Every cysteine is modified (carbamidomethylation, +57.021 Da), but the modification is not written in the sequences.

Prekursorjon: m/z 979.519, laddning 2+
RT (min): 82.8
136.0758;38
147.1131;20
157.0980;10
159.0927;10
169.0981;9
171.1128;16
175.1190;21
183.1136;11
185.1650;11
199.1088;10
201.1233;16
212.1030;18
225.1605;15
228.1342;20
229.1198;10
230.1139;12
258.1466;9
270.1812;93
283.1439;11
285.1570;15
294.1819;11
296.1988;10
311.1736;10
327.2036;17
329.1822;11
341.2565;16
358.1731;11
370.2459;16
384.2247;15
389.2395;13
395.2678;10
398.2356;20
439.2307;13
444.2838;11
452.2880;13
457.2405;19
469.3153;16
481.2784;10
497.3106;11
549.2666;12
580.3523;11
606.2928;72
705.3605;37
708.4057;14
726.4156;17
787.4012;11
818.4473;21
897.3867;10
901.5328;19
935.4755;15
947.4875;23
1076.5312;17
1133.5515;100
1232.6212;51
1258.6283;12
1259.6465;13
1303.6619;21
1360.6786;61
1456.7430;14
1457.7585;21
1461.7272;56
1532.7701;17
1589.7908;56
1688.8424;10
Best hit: VGIVGATGAVGEEIVGCLEK [secure, 99%]
Explained intensity: 65%
Protein match: aspartate-semialdehyde dehydrogenase (Esi_0002_0158, D7FQ51)
Species: Ectocarpus siliculosus
Measured neutral mass: 1957.023 Da
Peak annotations: y1 at 147.11, y3 at 389.24, y4 at 549.27, y5 at 606.29, y6 at 705.36, y7 at 818.45, y8 at 947.49, y9 at 1076.53, y10 at 1133.55, y11 at 1232.62, y12 at 1303.66, y13 at 1360.68, y14 at 1461.73, y15 at 1532.77, y16 at 1589.79, y17 at 1688.84, b2 at 157.10, b3 at 270.18, b6 at 497.31, b9 at 726.42, y2-H2O at 258.15, b7-H2O at 580.35, b9-H2O at 708.41, a6 at 469.32, internal GI at 171.11, internal GAT-H2O at 212.10, internal VGA at 228.13, internal GAT at 230.11, internal GAVG at 285.16, internal GIVG at 327.20, internal VGAT at 329.18

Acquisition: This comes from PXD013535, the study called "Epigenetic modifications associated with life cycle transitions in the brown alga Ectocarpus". Sample from Ectocarpus siliculosus. Peptides were generated by digestion with trypsin. Mass spectrometer Q Exactive HF-X, fragmentation HCD.